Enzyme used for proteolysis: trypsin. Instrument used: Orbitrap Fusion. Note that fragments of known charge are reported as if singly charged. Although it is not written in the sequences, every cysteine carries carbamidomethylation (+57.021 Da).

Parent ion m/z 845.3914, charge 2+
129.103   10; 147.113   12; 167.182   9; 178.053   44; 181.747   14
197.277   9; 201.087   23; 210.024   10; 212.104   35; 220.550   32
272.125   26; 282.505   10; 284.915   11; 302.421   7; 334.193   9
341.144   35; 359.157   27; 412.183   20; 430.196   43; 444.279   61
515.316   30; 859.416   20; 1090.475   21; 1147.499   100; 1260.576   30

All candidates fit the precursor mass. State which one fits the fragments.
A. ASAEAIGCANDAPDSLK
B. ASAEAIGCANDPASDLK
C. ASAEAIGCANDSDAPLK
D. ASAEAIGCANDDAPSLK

Which one? D, ASAEAIGCANDDAPSLK. Count of matched b and y ions: 7 for A, 7 for B, 7 for C and 9 for D.

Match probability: 99%
Assignments: 129.10 y1-18 | 147.11 y1 | 201.09 int(AE) | 212.10 b3-18 | 272.13 int(AEA) | 341.14 b4-18 | 359.16 b4 | 412.18 b5-18 | 430.20 b5 | 444.28 y4 | 515.32 y5 | 859.42 y8 | 1090.48 y10 | 1147.50 y11 | 1260.58 y12